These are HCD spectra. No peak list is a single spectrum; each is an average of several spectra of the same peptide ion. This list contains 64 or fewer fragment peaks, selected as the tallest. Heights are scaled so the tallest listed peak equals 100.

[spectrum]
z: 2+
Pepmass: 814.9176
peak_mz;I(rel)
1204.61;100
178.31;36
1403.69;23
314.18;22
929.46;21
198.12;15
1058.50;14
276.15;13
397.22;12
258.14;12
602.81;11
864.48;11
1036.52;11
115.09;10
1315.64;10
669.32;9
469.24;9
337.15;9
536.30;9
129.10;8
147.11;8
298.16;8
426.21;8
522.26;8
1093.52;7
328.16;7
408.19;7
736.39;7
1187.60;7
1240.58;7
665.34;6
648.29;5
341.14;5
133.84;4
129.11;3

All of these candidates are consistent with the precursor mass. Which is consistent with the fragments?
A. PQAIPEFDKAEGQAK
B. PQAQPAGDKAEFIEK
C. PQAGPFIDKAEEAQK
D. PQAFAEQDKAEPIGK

Answer: B, PQAQPAGDKAEFIEK. Matched b and y ions by option: 2 for A, 13 for B, 2 for C and 2 for D.

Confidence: 99%
Identified fragments:
129.10,y1-H2O
147.11,y1
198.12,a2
258.14,y2-H2O
276.15,y2
328.16,internal QAQ
341.14,internal PAGD
408.19,b4-NH3
469.24,internal PAGDK
522.26,b5
536.30,y4
602.81,y11²⁺
665.34,y5
736.39,y6
864.48,y7
1036.52,y9
1093.52,b11
1204.61,y11
1240.58,b12
1315.64,y12-NH3
1403.69,y13